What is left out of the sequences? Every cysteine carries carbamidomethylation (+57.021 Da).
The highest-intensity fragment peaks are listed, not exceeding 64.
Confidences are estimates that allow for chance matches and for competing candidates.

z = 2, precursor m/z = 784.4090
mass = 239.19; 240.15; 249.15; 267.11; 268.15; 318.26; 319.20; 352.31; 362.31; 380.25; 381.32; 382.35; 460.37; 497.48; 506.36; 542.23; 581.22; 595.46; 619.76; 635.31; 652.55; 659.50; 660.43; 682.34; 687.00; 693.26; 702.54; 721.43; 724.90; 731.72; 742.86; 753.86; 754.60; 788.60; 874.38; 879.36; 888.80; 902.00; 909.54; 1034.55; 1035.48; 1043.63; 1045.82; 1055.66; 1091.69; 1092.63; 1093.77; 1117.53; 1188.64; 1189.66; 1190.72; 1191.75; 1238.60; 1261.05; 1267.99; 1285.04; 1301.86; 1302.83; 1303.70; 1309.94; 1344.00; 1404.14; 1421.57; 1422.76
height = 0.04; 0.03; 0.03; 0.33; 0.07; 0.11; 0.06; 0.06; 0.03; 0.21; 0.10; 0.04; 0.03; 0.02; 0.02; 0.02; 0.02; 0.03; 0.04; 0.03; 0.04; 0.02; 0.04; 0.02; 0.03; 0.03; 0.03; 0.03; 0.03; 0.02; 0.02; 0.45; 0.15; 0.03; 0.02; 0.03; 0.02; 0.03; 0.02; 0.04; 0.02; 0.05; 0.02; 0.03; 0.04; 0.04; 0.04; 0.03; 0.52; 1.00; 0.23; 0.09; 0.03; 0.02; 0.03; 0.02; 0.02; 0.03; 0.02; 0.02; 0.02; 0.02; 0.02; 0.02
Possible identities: {"[+27.9949]-THLPGFVEQAEALK": "80%", "anything else": "20%"}
Interpreted peaks:
  1188.64 y11
  267.11 b2
  380.25 b3
  352.31 a3
  1034.55 y9
  239.19 a2
  249.15 b2-H2O
  362.31 b3-H2O
  460.37 y4
  659.50 y6
  1301.86 y12
  1035.48 y9 13C
  909.54 b8

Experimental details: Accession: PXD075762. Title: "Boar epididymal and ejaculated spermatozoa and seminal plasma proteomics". Material from Sus scrofa domesticus was analysed. Experimental condition: strain: Pietrain; material: epididymal spermatozoa; health: mature fertile; fraction: gel band 17; extract: SDS extraction, SDS-PAGE in-gel tryptic digest. The digest was prepared with trypsin. The mass spectrometer used was LTQ Orbitrap Velos, with CID as the fragmentation method. Low-resolution MS/MS; allow 0.5 m/z on fragment masses.